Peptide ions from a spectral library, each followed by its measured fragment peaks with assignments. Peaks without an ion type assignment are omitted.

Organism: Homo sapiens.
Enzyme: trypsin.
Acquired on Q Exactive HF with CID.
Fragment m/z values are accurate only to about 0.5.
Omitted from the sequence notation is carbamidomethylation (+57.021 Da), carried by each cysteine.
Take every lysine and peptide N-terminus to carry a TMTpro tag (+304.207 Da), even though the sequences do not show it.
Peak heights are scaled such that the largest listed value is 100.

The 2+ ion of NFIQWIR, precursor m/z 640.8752
807.4 <100> b4+
632.1 <98> prec-H2O++
1106.6 <59> b6+
993.5 <52> b5+
566.3 <47> b2+
679.4 <46> b3+
862.5 <22> y6+
808.4 <20> b4+ isotope
457.3 <20> y3-NH3+
567.4 <19> b2+ isotope
419.3 <19> b1+
474.4 <17> y3+
602.3 <14> y4+
538.3 <14> a2+
715.5 <14> y5+
1107.6 <11> b6+ isotope
548.4 <10> b2-H2O+
680.3 <9> b3+ isotope
585.3 <9> y4-NH3+
994.4 <8> b5+ isotope
976.6 <8> b5-NH3+
863.4 <6> y6+ isotope
Probability correct: 99%

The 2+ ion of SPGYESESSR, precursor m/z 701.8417
1011.4 <100> y9+
392.2 <55> b1+
565.3 <43> y5+
838.4 <37> b5+
692.8 <37> prec-H2O++
1054.5 <27> b7+
349.2 <18> y3+
1012.4 <17> y9+ isotope
364.3 <9> a1+
1228.5 <8> b9+
546.3 <7> b3+
709.4 <7> b4+
1141.5 <6> b8+
914.4 <5> y8+
925.4 <5> b6+
566.2 <5> y5+ isotope
1229.6 <5> b9+ isotope
857.4 <4> y7+
393.1 <4> b1+ isotope
1055.5 <4> b7+ isotope
1036.4 <4> b7-H2O+
994.4 <4> y9-NH3+
810.4 <4> a5+
1210.5 <4> b9-H2O+
694.2 <3> y6+
993.4 <3> y9-H2O+
332.2 <3> y3-NH3+
1026.5 <3> a7+
548.3 <3> y5-NH3+
907.5 <2> b6-H2O+
Probability correct: 99%